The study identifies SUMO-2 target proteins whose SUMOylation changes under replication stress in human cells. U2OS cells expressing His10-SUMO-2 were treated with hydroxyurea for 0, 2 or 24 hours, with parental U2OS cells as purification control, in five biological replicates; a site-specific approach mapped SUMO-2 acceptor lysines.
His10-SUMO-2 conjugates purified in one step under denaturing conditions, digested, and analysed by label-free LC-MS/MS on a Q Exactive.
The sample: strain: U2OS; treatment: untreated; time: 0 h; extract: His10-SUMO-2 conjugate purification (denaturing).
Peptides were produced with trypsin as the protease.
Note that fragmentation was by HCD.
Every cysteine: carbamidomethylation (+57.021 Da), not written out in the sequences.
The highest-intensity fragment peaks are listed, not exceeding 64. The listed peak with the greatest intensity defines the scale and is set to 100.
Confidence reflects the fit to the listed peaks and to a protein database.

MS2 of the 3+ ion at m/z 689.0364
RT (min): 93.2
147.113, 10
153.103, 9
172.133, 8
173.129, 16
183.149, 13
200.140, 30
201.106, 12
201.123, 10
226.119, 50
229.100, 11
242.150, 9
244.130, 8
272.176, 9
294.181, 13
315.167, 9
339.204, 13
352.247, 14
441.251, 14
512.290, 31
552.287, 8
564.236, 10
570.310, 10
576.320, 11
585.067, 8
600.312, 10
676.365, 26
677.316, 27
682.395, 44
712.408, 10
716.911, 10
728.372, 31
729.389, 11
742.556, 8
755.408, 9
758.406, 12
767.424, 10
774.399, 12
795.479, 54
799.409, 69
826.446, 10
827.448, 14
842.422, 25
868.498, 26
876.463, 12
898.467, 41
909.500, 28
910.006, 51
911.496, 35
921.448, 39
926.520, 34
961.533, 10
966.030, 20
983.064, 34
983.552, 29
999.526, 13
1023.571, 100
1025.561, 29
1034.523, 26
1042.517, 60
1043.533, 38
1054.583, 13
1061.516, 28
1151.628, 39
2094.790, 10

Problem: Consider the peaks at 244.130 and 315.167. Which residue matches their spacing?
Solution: Peak-to-peak difference 71.037; matches alanine (A), residue mass 71.037.

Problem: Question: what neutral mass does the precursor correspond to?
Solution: It is 2064.087 Da, since (m/z − 1.00728) × 3 gives that value.

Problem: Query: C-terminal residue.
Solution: K = lysine.

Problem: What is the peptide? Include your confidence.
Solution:
#1 [Carbamyl]-TVAQRLNTDPMLLQFFK [confident, 99%]

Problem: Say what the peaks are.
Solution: y1 = 147.113; b2-H2O = 226.119; b2 = 244.130; y2 = 294.181; b3 = 315.167; y3 = 441.251; y8++ = 512.290; y4-NH3 = 552.287; y5 = 682.395; b6 = 712.408; y6 = 795.479; b7 = 826.446; b8-H2O = 909.500; y15++ = 911.496; y7 = 926.520; y8 = 1023.571

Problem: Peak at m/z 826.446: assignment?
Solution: Identity of m/z 826.446: b7 - the first 7 residues (TVAQRLN), charge 1+.

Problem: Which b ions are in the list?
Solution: b2, b3, b6 and b7.

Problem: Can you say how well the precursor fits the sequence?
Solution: Theoretical m/z = 689.0348, thus error = +2.3 ppm.